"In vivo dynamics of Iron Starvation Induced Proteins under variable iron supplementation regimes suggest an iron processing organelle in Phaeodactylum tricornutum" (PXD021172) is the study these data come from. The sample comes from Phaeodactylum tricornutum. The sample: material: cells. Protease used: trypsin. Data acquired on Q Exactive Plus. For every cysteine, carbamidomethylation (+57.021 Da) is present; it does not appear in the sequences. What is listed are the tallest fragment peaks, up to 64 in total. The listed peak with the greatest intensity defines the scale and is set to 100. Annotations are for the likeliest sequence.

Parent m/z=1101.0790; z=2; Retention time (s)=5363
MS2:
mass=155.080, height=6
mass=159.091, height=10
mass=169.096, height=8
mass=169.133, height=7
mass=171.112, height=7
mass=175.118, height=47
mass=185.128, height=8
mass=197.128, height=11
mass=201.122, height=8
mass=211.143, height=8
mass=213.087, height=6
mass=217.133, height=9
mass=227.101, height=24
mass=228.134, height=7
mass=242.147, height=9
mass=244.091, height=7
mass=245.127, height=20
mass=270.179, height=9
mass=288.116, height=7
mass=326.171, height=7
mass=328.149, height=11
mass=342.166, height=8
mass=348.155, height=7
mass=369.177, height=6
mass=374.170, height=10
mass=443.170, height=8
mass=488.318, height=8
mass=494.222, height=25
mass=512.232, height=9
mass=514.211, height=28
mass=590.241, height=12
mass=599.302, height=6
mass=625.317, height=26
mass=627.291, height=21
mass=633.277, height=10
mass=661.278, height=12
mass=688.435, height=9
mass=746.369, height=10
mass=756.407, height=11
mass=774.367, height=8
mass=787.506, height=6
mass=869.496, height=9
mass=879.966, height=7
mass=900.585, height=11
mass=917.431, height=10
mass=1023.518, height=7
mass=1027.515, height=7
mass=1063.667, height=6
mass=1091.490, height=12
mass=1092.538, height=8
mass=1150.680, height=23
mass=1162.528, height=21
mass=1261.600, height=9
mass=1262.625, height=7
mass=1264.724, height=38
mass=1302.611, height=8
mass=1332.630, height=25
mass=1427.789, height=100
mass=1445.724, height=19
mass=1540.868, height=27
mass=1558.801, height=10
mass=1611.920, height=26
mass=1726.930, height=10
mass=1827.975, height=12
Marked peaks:
175.118  y1 +R
488.318  y4 +LIS
688.435  y6 +SL
787.506  y7 +V
900.585  y8 +L
1150.680  y10 +SY
1264.724  y11 +N
1427.789  y12 +Y
1540.868  y13 +I
1611.920  y14 +A
1726.930  y15 +D
1827.975  y16 +T
245.127  b2 +FP
374.170  b3 +E
590.241  b5 +TD
661.278  b6 +A
774.367  b7 +I
217.133  a2
746.369  a7
185.128  int(AI)
201.122  int(SL)
227.101  int(PE)
288.116  int(TDA)
328.149  int(PET)
514.211  int(PETDA)
Possible peptides: {"FPETDAIYNSYLVSLLISR": 0.99}
Calculated mass: 2200.1416 Da | Intensity explained: 55% | Organism: Phaeodactylum tricornutum | Neutral mass: 2200.143 Da